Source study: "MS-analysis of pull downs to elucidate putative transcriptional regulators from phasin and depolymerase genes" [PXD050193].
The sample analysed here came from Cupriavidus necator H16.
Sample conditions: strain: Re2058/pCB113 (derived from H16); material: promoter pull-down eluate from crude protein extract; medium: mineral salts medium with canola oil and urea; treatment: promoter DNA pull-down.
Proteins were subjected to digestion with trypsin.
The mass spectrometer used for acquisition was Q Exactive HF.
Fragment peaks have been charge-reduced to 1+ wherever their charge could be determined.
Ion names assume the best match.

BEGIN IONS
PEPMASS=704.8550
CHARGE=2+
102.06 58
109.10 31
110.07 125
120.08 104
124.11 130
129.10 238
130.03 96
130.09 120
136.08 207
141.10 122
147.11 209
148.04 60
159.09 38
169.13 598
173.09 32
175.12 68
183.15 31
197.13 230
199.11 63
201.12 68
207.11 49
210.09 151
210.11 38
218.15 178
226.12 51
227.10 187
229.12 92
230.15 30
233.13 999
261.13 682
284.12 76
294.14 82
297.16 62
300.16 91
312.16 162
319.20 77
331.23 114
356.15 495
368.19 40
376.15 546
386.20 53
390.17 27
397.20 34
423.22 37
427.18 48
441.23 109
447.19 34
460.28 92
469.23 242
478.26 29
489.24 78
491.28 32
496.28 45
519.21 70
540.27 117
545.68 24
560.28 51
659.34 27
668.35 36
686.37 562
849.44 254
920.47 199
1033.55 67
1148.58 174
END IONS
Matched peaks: 147.11 [y1], 218.15 [y2], 331.23 [y3], 460.28 [y4], 686.37 [y6], 849.44 [y7], 920.47 [y8], 1033.55 [y9], 1148.58 [y10], 261.13 [b2], 376.15 [b3], 489.24 [b4], 560.28 [b5], 129.10 [y1-H2O], 130.09 [y1-NH3], 201.12 [y2-NH3], 668.35 [y6-H2O], 197.13 [b2-CH4SO], 312.16 [b3-CH4SO], 496.28 [b5-CH4SO], 659.34 [b6-CH4SO], 233.13 [a2], 199.11 [int PE-CO], 227.10 [int PE], 229.12 [int LD], 300.16 [int DLA], 356.15 [int PEE], 390.17 [int YPE], 469.23 [int PEEI], 519.21 [int YPEE], 540.27 [int PEEIA], 102.06 [Imm-E], 136.08 [Imm-Y]
Interpretation: M[+15.9949]LDLAYPEEIAK
Certainty: very high
PTMs: oxidation on M1; Chemical formula: C63H101N13O21S; Precursor error: -0.1 ppm; Protein: DNA-directed RNA polymerase subunit beta (rpoB, Q0K606); Taxon: Cupriavidus necator; Precursor neutral mass: 1407.695 Da; Order not fixed by the main ion series: M1-L2, P7-E8